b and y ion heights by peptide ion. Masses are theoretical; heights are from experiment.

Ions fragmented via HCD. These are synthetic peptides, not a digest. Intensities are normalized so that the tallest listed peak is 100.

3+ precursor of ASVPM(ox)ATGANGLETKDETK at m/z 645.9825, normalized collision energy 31
147.113 36 y1
159.076 100 b2
248.160 59 y2
258.145 38 b3
361.190 15 y6 2+
377.203 16 y3
482.253 17 y8 2+
492.230 28 y4
510.764 34 y9 2+
620.325 16 y5
631.815 11 y12 2+
717.857 12 y14 2+
721.373 42 y6
791.375 14 y15 2+
839.901 53 y16 2+
850.415 33 y7
1020.521 38 y9

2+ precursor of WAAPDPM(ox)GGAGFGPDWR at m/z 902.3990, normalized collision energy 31
175.119 8 y1
258.124 43 b2
329.161 25 b3
361.198 88 y2
541.241 4 b5
573.278 6 y4
583.756 2 y11 2+
630.299 21 y5
632.282 100 y12 2+
689.796 5 y13 2+
738.322 36 y14 2+
773.841 21 y15 2+
777.368 7 y6
834.389 22 y7
899.372 1 b9
905.426 8 y8
962.448 10 y9
1019.469 38 y10
1166.505 5 y11
1263.557 30 y12
1378.584 4 y13
1475.637 11 y14
1546.674 1 y15

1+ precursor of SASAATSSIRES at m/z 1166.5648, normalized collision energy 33
246.108 13 b3
317.146 12 b4
388.183 24 b5
489.230 17 b6
504.278 20 y4
591.310 22 y5
663.294 12 b8
678.342 12 y6
779.389 10 y7
921.464 10 y9
932.480 43 b10
1061.522 45 b11
1079.533 100 y11

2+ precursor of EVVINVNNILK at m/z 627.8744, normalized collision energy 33
147.113 27 y1
229.118 80 b2
260.197 20 y2
328.187 26 b3
373.281 11 y3
464.285 6 y8 2+
487.324 13 y4
601.367 29 y5
700.435 15 y6
814.478 100 y7
927.562 52 y8
1026.631 38 y9

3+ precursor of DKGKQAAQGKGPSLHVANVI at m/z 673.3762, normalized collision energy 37
132.102 46 y1
231.170 35 y2
244.129 45 b2
301.151 16 b3
350.193 12 b7 2+
429.246 37 b4
506.780 24 b10 2+
535.291 71 b11 2+
557.304 21 b5
627.333 8 b13 2+
628.341 34 b6
652.378 25 y6
683.875 61 b14 2+
699.378 30 b7
752.405 100 b15 2+
801.939 32 b16 2+
827.437 32 b8
837.458 21 b17 2+
884.458 23 b9
894.479 48 b18 2+
1006.568 12 y10
1012.553 13 b10

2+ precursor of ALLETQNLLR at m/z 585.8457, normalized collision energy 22
175.119 16 y1
185.128 50 b2
288.203 16 y2
298.213 33 b3
372.722 2 y6 2+
401.287 6 y3
427.255 21 b4
437.243 3 y7 2+
493.785 100 y8 2+
515.330 16 y4
528.303 7 b5
550.327 10 y9 2+
643.389 20 y5
656.361 5 b6
744.436 64 y6
770.404 2 b7
873.479 73 y7
883.488 6 b8
986.563 56 y8
996.572 6 b9

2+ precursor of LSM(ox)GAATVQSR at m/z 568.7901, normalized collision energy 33
175.119 6 y1
201.123 9 b2
262.151 8 y2
348.159 1 b3
390.210 15 y3
405.180 4 b4
468.732 15 y9 2+
476.217 4 b5
489.278 17 y4
512.248 11 y10 2+
547.254 3 b6
590.326 41 y5
661.363 70 y6
732.400 21 y7
789.421 100 y8
936.457 12 y9
1023.489 7 y10